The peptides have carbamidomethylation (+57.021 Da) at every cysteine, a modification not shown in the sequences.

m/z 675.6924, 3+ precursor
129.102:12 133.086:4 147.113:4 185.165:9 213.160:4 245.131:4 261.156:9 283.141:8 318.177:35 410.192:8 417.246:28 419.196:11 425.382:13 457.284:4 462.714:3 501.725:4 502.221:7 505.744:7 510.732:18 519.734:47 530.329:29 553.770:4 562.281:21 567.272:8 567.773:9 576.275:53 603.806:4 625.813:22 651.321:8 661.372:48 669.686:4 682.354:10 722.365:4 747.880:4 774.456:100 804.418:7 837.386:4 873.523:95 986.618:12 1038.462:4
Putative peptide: ELRDHADSNIVIMLVGNK at M+1
Posterior probability: 90%
Elemental formula: C86H146N26O28S | Monoisotopic mass: 2023.0521 Da | Share of listed intensity explained: 88% | Bond coverage: 13 of 17
Annotation: {"y1-H2O": 129.102, "y1": 147.113, "int(IV-CO)": 185.165, "int(IV)": 213.160, "int(IM)": 245.131, "y2": 261.156, "y3": 318.177, "b7-H2O²⁺": 410.192, "y4": 417.246, "b7²⁺": 419.196, "int(IVIM)": 457.284, "b8²⁺": 462.714, "b9-H2O²⁺": 510.732, "b9²⁺": 519.734, "y5": 530.329, "b10-H2O²⁺": 567.272, "b10-H2O²⁺ isotope": 567.773, "b10²⁺": 576.275, "b11²⁺": 625.813, "b5": 651.321, "y6": 661.372, "prec-NH3³⁺": 669.686, "b12²⁺": 682.354, "b6": 722.365, "b13²⁺": 747.880, "y7": 774.456, "b14²⁺": 804.418, "b7": 837.386, "y8": 873.523, "b9": 1038.462}

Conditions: The sample was prepared from Homo sapiens. Enzyme used for proteolysis: trypsin. Fragmented by HCD.